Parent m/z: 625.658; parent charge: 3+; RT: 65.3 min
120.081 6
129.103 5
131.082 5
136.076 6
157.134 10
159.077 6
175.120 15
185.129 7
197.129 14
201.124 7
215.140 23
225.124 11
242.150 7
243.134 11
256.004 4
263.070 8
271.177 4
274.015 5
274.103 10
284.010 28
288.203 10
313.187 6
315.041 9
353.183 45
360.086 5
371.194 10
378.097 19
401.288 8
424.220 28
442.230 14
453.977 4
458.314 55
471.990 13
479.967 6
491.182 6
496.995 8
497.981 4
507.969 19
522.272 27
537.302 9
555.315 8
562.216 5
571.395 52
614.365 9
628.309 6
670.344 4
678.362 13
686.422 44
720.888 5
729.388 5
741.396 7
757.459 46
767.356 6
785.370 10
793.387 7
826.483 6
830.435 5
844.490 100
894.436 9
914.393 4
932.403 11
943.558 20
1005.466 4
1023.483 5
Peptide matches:
- ELQALDDM(ox)VSADIGILR (firm)
PTMs: oxidation on M8
Molecular formula: C79H135N21O29S
Cleavages seen: 15 of 16
From protein: RAB6-interacting golgin (GORAB, Q5T7V8)
Location: 191-207
Species: Homo sapiens
Observed mass: 1873.952 Da
Residues whose order the peaks leave open: E1-L2
Matched peaks: 131.082 is SA-CO internal | 157.134 is AL-CO internal | 159.077 is SA internal | 175.120 is y1 | 185.129 is AL internal | 215.140 is a2 | 225.124 is b2-H2O | 242.150 is LQ internal | 243.134 is b2 | 263.070 is DM(ox) internal | 271.177 is y2-NH3 | 274.103 is SAD internal | 288.203 is y2 | 313.187 is LQA internal | 353.183 is b3-H2O | 371.194 is b3 | 378.097 is DDM(ox) internal | 401.288 is y3 | 424.220 is b4-H2O | 442.230 is b4 | 458.314 is y4 | 491.182 is LDDM(ox) internal | 537.302 is b5-H2O | 555.315 is b5 | 571.395 is y5 | 670.344 is b6 | 686.422 is y6 | 757.459 is y7 | 767.356 is b7-H2O | 785.370 is b7 | 826.483 is y8-H2O | 844.490 is y8 | 914.393 is b8-H2O | 932.403 is b8 | 943.558 is y9

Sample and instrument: The sample was prepared from Homo sapiens. Digestion enzyme: trypsin. Note that fragmentation was by HCD.